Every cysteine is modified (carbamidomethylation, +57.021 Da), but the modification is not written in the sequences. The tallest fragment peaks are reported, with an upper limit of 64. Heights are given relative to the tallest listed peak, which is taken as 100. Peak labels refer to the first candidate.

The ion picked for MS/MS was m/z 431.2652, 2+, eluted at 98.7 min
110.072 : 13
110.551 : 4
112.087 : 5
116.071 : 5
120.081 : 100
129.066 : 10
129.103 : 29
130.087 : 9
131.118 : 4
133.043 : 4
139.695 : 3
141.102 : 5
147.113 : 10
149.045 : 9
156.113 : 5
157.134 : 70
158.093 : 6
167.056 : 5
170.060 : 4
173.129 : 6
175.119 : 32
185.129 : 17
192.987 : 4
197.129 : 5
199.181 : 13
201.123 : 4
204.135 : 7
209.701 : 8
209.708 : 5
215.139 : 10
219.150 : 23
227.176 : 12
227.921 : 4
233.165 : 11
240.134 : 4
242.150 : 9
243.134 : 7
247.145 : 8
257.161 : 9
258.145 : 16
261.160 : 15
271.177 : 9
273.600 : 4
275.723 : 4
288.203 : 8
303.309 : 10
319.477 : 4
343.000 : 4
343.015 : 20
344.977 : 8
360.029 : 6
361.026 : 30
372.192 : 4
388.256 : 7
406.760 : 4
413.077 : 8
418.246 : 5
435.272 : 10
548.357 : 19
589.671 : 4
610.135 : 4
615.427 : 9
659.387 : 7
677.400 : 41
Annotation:
  175.119 y1
  288.203 y2
  435.272 y3
  548.357 y4
  677.400 y5
  185.129 b2
  158.093 y1-17
  271.177 y2-17
  418.246 y3-17
  659.387 y5-18
  157.134 a2
  215.139 IE-28 internal
  233.165 LF-28 internal
  243.134 IE internal
  261.160 LF internal
  112.087 immonium R-17
  120.081 immonium F
Possible peptides:
1. AIELFIR, probability 0.95
Formula: C41H68N10O10; Monoisotopic mass: 860.5120 Da; Error: +4.5 ppm; Share of listed intensity explained: 49%; Bonds covered: 5 of 6; Taxon: Mus musculus; Order taken from the database: A1-I2

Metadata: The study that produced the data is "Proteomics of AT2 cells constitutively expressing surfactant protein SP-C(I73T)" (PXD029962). Biological source: Mus musculus. Digestion of the proteins employed trypsin. Measured on Q Exactive HF (HCD).